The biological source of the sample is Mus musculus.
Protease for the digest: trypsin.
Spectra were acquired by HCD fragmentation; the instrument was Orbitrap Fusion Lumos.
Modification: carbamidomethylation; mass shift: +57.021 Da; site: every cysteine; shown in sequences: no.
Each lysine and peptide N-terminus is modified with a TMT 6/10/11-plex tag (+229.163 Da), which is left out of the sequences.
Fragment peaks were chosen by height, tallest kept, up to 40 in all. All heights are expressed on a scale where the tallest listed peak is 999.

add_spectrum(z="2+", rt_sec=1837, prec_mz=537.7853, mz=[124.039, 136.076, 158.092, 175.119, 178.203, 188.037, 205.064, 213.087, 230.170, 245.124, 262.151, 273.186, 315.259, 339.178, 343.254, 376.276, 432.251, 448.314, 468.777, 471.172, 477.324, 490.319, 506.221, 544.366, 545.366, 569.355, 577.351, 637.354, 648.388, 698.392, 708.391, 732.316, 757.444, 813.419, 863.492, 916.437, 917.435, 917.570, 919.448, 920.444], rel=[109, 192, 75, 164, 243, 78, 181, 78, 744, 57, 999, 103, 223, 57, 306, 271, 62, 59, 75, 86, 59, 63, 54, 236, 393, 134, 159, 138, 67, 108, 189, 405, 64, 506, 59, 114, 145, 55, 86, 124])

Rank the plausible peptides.
* LPEEDSR	0.98

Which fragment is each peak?
- y2, 262.15
- whole tag, 230.17
- b5, 813.42
- y6, 732.32
- b1, 343.25
- a1, 315.26
- y1, 175.12
- b3, 569.36
- b4, 698.39
- PEED internal, 471.17
- y1-17, 158.09
- y2-17, 245.12
- y4, 506.22

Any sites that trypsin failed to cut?
None were missed.

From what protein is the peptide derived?
DNA helicase B (Helb, Q6NVF4), residues 682 to 688; it is shared, with other genes numbering 1.

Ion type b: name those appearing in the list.
b1, b3, b4 and b5.

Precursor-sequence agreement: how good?
Theoretical m/z = 537.7851, thus error = +0.4 ppm.